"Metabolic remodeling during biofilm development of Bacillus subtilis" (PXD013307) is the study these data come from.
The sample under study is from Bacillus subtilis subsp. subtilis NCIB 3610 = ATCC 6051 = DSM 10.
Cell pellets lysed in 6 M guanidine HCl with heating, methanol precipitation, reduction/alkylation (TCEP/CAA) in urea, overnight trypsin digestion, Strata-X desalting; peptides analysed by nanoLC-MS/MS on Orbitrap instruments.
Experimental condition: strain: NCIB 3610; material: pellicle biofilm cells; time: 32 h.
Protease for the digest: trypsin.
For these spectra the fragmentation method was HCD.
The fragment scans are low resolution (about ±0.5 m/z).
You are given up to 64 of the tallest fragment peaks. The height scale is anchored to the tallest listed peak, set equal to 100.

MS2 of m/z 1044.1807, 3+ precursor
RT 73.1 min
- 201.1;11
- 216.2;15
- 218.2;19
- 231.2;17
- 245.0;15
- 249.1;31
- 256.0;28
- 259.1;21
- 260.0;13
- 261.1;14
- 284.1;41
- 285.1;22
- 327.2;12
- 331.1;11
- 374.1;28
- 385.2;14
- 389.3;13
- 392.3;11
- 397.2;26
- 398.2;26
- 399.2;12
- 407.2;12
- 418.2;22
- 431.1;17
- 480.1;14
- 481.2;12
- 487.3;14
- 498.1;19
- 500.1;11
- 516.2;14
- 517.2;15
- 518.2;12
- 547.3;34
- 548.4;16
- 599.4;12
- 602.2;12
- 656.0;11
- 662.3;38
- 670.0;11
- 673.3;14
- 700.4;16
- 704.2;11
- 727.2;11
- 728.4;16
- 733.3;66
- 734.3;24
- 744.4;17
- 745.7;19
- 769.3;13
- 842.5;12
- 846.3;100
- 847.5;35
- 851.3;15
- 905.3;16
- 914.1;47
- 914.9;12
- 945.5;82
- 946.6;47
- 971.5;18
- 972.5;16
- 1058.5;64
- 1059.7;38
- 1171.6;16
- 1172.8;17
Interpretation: EFDEGTFRQDLSQFGDSLLVIADESLAK
Est. probability: 90%
Modifications: none
Molecular formula: C138H212N34O49
Monoisotopic mass: 3129.5142 Da
Mass error: +1.9 ppm
Explained intensity: 55%
Bond coverage: 13 of 27
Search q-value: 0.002
From protein: Protein YloV (yloV, O34751)
Taxon: Bacillus subtilis
Residues whose order the peaks leave open: E1-D3, E4-L11, S12-F14, G15-S17, A27-K28
Fragment ions: y8 846.3 | y9 945.5 | y7 733.3 | y10 1058.5 | y9 M+1 946.6 | y25+++ 914.1 | y6 662.3 | y10 M+1 1059.7 | y8 M+1 847.5 | y5 547.3 | a2 249.1 | b3-H2O 374.1 | y7 M+1 734.3 | y4 418.2 | b2-H2O 259.1 | y2 218.2 | b17-H2O++ 971.5 | y5 M+1 548.4 | y11 1171.6 | b14++ 851.3 | y3 331.1 | b11++ 670.0 | y2-NH3 201.1